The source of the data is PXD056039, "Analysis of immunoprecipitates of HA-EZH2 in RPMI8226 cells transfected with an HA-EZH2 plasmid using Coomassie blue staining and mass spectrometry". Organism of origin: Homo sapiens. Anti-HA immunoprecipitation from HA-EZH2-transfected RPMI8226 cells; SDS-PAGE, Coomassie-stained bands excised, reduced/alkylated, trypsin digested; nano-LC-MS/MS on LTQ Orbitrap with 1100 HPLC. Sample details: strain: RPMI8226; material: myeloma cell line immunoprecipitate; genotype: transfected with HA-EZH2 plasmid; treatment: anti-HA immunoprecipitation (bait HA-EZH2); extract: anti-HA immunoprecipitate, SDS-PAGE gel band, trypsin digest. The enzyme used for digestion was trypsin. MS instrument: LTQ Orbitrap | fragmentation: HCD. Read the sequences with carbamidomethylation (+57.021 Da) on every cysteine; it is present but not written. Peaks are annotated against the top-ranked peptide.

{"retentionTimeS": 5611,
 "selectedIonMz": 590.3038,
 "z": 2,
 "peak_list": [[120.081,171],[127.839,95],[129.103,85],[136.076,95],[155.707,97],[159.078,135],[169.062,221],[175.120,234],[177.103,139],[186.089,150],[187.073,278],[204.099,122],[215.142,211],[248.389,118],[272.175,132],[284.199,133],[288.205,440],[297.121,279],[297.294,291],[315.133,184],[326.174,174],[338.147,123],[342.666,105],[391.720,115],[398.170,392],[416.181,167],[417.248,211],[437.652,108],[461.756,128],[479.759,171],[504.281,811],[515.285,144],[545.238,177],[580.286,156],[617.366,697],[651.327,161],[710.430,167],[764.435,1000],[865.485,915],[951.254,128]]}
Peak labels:
- y_1 +R, 175.120
- y_2 +I, 288.205
- y_3 +E, 417.248
- y_4 +S, 504.281
- y_5 +L, 617.366
- y_6 +F, 764.435
- y_7 +T, 865.485
- b_2 +(+27.99)-SA, 187.073
- b_3 +Q, 315.133
- b_4 +T, 416.181
- b_2-H2O, 169.062
- b_3-H2O, 297.121
- b_4-H2O, 398.170
- b_5-H2O, 545.238
- a_2, 159.078
- imm. F, 120.081
Possible sequences: {"(+27.99)-SAQTFLSEIR": "85%", "something unlisted": "15%"}
Modified residues: formylation on the N-terminus
Theoretical neutral mass: 1178.5932 Da
Matched intensity: 65%
Bonds covered: 8 of 9
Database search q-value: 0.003
Observed mass: 1178.593 Da